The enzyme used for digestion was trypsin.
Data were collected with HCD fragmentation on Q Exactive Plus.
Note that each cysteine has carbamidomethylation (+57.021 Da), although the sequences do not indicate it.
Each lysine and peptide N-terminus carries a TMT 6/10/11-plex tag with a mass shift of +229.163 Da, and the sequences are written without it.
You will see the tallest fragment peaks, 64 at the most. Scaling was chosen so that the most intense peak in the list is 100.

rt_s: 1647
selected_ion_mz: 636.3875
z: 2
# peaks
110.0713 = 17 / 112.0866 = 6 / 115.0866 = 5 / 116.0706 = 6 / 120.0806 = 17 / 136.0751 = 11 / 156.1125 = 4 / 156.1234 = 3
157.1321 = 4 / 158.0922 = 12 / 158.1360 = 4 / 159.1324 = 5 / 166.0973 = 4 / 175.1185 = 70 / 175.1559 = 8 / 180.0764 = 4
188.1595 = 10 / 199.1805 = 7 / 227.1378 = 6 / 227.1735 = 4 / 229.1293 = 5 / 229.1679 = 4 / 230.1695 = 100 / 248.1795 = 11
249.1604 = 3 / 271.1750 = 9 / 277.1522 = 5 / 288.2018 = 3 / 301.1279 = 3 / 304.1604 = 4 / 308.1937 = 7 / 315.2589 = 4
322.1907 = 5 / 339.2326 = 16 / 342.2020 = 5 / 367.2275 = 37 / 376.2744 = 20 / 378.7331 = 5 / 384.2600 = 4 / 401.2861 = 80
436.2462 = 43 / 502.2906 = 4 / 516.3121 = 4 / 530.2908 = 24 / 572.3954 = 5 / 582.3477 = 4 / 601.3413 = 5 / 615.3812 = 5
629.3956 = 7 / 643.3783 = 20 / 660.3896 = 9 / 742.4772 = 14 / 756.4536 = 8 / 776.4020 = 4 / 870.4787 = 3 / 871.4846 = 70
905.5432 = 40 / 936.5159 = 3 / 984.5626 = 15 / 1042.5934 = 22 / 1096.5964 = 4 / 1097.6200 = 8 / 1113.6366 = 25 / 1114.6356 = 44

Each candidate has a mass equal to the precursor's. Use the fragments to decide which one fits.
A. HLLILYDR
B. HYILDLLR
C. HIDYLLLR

HYILDLLR, option B. Matched b and y ion counts: 3 for A, 15 for B and 8 for C.

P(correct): 0.99
Identified fragments:
Imm-H	110.0713
Imm-R-NH3	112.0866
Imm-Y	136.0751
y1-NH3	158.0922
y1	175.1185
internal-IL-CO	199.1805
internal-IL	227.1735
whole tag	230.1695
internal-YI-CO	249.1604
y2-NH3	271.1750
internal-YI	277.1522
y2	288.2018
a1	339.2326
internal-ILD	342.2020
b1	367.2275
b4²⁺	378.7331
y3-NH3	384.2600
y3	401.2861
b5²⁺	436.2462
a2	502.2906
y4	516.3121
b2	530.2908
a3	615.3812
y5	629.3956
b3	643.3783
y6	742.4772
b4	756.4536
b5	871.4846
y7	905.5432
b6	984.5626